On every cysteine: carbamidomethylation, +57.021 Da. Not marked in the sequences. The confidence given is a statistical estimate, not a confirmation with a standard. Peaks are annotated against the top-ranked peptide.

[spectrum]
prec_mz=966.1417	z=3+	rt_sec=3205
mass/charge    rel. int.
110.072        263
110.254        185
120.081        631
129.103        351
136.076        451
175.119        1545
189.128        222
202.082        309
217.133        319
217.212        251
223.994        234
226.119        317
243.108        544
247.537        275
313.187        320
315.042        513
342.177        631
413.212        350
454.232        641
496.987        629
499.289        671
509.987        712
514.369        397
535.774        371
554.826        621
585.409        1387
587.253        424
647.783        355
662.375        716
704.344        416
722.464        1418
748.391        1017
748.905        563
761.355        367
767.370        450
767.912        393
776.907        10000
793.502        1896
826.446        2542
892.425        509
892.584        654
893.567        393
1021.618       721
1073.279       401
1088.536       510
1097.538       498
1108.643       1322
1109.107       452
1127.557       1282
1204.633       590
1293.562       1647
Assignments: y1 +R (175.12), y4 +LLL (514.37), y5 +A (585.41), y6 +H (722.46), y7 +A (793.50), y8 +V (892.58), y9 +E (1021.62), y10 +S (1108.64), y10++ (554.83), y13++ +GSA (662.38), y15++ +GD (748.39), y16++ +G (776.91), y17++ +V (826.45), y16-H2O++ (767.91), immonium H (110.07)
Best hit: (+43.01)-GMQTLEPSVVCVGGDGSASEVAHALLLR
Probability: 90%
Elemental formula: C121H202N36O42S2 | Error: -6.4 ppm | Share of listed intensity explained: 58% | Backbone bonds with an ion: 12 of 27 | Neutral mass: 2895.403 Da

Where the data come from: Sample: Homo sapiens. Fragmentation | HCD.